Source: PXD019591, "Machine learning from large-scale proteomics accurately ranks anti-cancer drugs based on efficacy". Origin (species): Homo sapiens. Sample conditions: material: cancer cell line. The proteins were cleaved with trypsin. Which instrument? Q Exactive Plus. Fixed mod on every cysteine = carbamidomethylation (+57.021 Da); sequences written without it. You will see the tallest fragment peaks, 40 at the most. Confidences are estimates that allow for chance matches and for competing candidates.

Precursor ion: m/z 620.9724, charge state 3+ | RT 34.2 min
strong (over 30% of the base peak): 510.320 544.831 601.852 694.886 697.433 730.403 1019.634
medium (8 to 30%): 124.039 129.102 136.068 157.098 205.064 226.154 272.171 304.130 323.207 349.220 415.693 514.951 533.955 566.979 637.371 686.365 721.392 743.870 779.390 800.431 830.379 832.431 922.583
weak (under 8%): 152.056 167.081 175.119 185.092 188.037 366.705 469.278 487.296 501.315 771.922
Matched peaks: [(175.119, "y1 +R"), (272.171, "y2 +P"), (487.296, "y4 +SK"), (697.433, "y6 +PL"), (349.220, "y6 2+"), (922.583, "y8 +PK"), (1019.634, "y9 +P"), (510.320, "y9 2+"), (686.365, "y12 2+ +ANS[Phospho]"), (743.870, "y13 2+ +D"), (779.390, "y14 2+ +A"), (157.098, "b2 +VG"), (304.130, "b3 +M[Oxidation]"), (501.315, "y9-H2O 2+"), (544.831, "y10-H3PO4 2+"), (601.852, "y11-H3PO4 2+"), (637.371, "y12-H3PO4 2+"), (694.886, "y13-H3PO4 2+"), (730.403, "y14-H3PO4 2+"), (832.431, "y16-H3PO4 2+"), (129.102, "a2"), (205.064, "GM[Oxidation] internal"), (226.154, "PK internal"), (323.207, "PPK internal")]
Assignment: VGM[Oxidation]ADANS[Phospho]PPKPLSKPR
Probability: 99%
PTMs: oxidation on M3 and phosphorylation on S8
Molecular formula: C76H130N23O27PS
Calculated monoisotopic mass: 1859.8965 Da
Precursor mass error: -0.6 ppm
Cleavages seen: 10 of 16
Protein: DNA (cytosine-5)-methyltransferase 1 (DNMT1, P26358)
Location: 120-136
Taxon: Homo sapiens
Residues whose order the peaks leave open: V1-G2, A6-S8, P10-K11, P12-L13, S14-K15